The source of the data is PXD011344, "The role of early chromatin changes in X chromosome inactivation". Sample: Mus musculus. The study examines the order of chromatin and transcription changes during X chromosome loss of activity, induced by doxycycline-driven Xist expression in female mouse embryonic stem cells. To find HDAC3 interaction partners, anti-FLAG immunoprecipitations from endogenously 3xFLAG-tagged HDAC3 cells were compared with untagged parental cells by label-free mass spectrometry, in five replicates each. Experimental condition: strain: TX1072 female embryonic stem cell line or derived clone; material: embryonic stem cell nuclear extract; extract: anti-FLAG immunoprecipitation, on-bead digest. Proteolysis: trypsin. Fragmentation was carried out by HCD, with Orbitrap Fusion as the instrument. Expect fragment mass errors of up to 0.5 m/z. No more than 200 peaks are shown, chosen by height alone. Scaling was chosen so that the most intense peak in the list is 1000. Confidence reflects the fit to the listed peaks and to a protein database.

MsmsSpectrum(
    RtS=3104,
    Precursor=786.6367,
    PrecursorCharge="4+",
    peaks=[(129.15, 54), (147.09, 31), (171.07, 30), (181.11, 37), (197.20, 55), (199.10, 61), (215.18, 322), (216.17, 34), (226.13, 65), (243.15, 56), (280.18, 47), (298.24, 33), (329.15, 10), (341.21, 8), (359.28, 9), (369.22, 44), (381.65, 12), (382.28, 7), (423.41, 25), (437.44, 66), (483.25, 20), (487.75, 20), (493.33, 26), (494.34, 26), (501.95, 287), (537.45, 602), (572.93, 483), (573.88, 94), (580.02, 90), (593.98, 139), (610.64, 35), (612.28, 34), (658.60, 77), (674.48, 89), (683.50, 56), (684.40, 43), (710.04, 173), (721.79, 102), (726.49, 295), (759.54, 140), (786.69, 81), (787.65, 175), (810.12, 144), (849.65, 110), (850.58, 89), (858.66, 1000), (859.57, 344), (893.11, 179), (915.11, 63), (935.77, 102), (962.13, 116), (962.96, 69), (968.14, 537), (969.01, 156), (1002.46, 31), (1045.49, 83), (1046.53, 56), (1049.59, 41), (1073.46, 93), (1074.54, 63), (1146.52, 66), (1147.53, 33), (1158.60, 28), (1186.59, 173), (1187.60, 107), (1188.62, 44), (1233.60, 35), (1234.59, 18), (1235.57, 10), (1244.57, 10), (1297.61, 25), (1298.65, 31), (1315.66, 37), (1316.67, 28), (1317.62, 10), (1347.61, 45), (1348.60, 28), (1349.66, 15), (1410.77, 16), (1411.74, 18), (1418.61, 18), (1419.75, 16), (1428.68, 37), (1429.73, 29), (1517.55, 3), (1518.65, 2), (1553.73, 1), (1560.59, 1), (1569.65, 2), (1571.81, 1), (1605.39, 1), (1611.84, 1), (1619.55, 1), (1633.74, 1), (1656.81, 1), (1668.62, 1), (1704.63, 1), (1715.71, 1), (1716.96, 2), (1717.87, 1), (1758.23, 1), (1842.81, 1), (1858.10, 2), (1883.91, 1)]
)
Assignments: 129.15 y1-H2O; 147.09 y1; 215.18 a2; 243.15 b2; 494.34 b8++; 572.93 y18+++; 610.64 y19+++; 612.28 y6; 658.60 b11++; 674.48 y14++; 683.50 y7; 710.04 y15++; 759.54 y16++; 810.12 y17++; 849.65 y18-H2O++; 858.66 y18++; 893.11 y26+++; 915.11 y19++; 935.77 y27+++; 962.13 y28-H2O+++ or y28-NH3+++; 968.14 y28+++; 1045.49 y11; 1046.53 y11 iso1; 1146.52 y12; 1147.53 y12 iso1; 1186.59 b22-H2O++; 1233.60 y13; 1234.59 y13 iso1; 1297.61 b11-H2O; 1298.65 b11-NH3; 1315.66 b11; 1316.67 b11 iso1; 1347.61 y14; 1348.60 y14 iso1; 1418.61 y15; 1419.75 y15 iso1; 1428.68 b12; 1429.73 b12 iso1
Ranking:
1. EIPQAERYQEALPTVANSTGPHAASCFGAK [99%]
Elemental formula: C136H211N39O45S | Precursor mass error: +1.1 ppm | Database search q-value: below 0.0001